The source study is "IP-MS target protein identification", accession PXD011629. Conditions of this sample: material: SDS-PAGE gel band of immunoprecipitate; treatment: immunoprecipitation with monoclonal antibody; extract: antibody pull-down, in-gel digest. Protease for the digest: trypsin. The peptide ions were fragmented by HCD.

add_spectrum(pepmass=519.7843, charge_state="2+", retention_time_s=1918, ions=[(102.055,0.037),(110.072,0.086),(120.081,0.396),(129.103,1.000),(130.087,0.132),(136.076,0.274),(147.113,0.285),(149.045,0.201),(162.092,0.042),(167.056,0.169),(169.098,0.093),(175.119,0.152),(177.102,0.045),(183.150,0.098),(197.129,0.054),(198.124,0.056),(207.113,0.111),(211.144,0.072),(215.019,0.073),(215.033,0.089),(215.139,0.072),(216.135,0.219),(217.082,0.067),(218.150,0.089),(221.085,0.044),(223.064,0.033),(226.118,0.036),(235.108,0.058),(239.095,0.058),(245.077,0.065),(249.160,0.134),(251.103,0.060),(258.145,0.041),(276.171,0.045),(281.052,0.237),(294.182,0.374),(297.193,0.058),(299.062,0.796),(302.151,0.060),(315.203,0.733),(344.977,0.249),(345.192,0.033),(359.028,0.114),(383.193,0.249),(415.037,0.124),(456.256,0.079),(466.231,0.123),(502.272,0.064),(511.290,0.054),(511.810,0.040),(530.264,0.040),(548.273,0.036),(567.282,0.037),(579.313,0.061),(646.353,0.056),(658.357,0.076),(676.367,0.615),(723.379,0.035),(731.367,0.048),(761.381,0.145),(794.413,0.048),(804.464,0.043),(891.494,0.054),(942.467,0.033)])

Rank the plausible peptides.
FSKPIGDFK (0.99)

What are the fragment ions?
120.08 imm F
129.10 y1-H2O
130.09 y1-NH3
147.11 y1
207.11 a2
235.11 b2
276.17 y2-H2O
294.18 y2
345.19 b3-H2O
383.19 int PIGD
466.23 y4
530.26 int PIGDF
579.31 y5
658.36 y6-H2O
676.37 y6
804.46 y7
891.49 y8

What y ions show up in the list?
y1, y2, y4, y5, y6, y7 and y8.